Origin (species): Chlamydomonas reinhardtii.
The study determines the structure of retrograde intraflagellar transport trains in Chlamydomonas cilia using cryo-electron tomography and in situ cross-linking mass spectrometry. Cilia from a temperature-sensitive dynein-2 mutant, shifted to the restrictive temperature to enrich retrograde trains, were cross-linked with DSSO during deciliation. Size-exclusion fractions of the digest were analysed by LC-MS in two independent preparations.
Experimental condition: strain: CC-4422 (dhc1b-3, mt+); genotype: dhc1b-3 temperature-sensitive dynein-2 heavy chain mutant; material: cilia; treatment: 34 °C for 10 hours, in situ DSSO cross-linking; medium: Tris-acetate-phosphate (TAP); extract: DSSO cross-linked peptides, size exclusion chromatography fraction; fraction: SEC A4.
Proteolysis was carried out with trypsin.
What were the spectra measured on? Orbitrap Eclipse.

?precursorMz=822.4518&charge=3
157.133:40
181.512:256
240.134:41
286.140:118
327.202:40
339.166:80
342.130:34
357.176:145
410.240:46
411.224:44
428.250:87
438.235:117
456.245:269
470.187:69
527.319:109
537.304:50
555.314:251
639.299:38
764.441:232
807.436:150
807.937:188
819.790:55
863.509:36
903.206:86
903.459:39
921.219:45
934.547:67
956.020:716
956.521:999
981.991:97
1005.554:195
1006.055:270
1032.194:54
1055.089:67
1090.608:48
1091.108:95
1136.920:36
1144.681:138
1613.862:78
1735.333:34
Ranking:
1. EGVAVVPSIPEDQPLAVPIHIER 0.90
Modifications: none | Mass error: +0.4 ppm | Backbone bonds with an ion: 9 of 22 | Stretches of unproven order: E1-V3, P7-I9, P10-Q13, P14-L15, P18-R23
Assignments: b3 at 286.140, int GVAV at 327.202, b4-H2O at 339.166, int PED at 342.130, b4 at 357.176, int QPLA at 410.240, a5 at 428.250, b5-H2O at 438.235, b5 at 456.245, int PEDQ at 470.187, a6 at 527.319, b6-H2O at 537.304, b6 at 555.314, int PSIPED at 639.299, y6 at 764.441, y14²⁺ at 807.436, y14²⁺+i at 807.937, y7 at 863.509, y8 at 934.547, y17²⁺ at 956.020, y17²⁺+i at 956.521, y18²⁺ at 1005.554, y18²⁺+i at 1006.055, y19²⁺ at 1055.089, y20²⁺ at 1090.608, y20²⁺+i at 1091.108, y10 at 1144.681, y14 at 1613.862